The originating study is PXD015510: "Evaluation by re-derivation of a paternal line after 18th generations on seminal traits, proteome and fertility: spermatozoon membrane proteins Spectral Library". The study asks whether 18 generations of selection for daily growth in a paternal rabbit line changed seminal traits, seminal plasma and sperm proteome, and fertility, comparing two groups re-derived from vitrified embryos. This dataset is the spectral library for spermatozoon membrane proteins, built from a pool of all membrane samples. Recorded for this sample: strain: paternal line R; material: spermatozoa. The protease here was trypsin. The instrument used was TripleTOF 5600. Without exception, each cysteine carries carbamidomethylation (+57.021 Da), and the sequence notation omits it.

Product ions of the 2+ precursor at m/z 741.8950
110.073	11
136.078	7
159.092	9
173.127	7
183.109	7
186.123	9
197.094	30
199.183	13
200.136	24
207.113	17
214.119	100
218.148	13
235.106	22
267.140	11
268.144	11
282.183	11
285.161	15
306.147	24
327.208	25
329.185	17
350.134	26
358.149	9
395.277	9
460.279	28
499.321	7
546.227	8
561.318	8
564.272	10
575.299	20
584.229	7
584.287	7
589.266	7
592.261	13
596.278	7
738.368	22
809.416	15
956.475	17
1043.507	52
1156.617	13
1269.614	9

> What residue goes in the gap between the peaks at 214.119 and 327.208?
The residue mass of leucine or isoleucine (L/I) is 113.084, which matches the gap of 113.089.

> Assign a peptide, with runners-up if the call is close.
VNLLSFAYDLEAK (prob. 0.99)

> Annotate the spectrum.
136.078: imm. Y | 186.123: a2 | 197.094: b2-NH3 | 214.119: b2 | 218.148: y2 | 306.147: internal SFA | 327.208: b3 | 329.185: y3-H2O | 350.134: internal AYD | 460.279: y4 | 575.299: y5 | 738.368: y6 | 809.416: y7 | 956.475: y8 | 1043.507: y9

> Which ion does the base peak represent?
m/z 214.119 is assigned as b2, that is, the first 2 residues (VN), charge 1+.